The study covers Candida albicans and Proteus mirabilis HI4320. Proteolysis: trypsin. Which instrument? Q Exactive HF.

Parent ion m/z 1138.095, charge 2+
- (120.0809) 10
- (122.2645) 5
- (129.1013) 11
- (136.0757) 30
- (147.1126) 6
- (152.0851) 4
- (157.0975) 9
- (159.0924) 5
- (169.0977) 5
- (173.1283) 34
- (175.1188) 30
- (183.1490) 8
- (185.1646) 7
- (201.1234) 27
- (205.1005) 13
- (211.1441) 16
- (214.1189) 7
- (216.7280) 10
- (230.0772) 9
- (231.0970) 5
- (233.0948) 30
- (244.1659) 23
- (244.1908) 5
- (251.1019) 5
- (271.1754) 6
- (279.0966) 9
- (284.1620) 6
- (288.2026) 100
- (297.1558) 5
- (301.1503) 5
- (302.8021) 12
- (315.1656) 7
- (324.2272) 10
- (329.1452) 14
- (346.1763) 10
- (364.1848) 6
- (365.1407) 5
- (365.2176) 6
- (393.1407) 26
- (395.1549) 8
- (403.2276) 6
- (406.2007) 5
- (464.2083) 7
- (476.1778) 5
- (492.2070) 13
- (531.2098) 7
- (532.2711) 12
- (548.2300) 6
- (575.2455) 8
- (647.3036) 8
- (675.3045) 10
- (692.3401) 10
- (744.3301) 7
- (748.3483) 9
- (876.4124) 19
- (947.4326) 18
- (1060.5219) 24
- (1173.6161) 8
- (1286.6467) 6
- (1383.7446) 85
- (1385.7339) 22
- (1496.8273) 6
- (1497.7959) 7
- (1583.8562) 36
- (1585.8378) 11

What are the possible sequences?
TVYDNVSLPLIIAGASEEDIR
Certainty: 0.99

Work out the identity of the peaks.
288.2026 = y2+ | 1383.7446 = y13+ | 1583.8562 = y15+ | 173.1283 = a2+ | 136.0757 = imm(Y) | 175.1188 = y1+ | 201.1234 = b2+ | 393.1407 = int(YDN) | 1060.5219 = y10+ | 876.4124 = y8+ | 947.4326 = y9+ | 211.1441 = int(LP) | 329.1452 = int(DNV) | 492.2070 = int(VYDN) | 532.2711 = y4+ | 324.2272 = int(LPL) | 675.3045 = b6-NH3+ | 346.1763 = b3-H2O+ | 230.0772 = int(DN) | 279.0966 = int(YD) | 748.3483 = y6+ | 183.1490 = int(LP-CO) | 1173.6161 = y11+ | 575.2455 = b5-H2O+ | 214.1189 = int(NV) | 403.2276 = y3+ | 1496.8273 = y14+ | 271.1754 = y2-NH3+ | 364.1848 = b3+ | 251.1019 = int(YD-CO) | 301.1503 = int(NVS)

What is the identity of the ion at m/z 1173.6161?
The peak at m/z 1173.6161 is assigned to y11+, which represents the last 11 residues (IIAGASEEDIR), charge 1+.

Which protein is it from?
Cell division ATP-binding protein FtsE (ftsE, B4EX05, Proteus mirabilis), residues 95 to 115.

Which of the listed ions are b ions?
b2 and b3.

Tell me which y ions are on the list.
y1, y2, y3, y4, y6, y8, y9, y10, y11, y13, y14 and y15.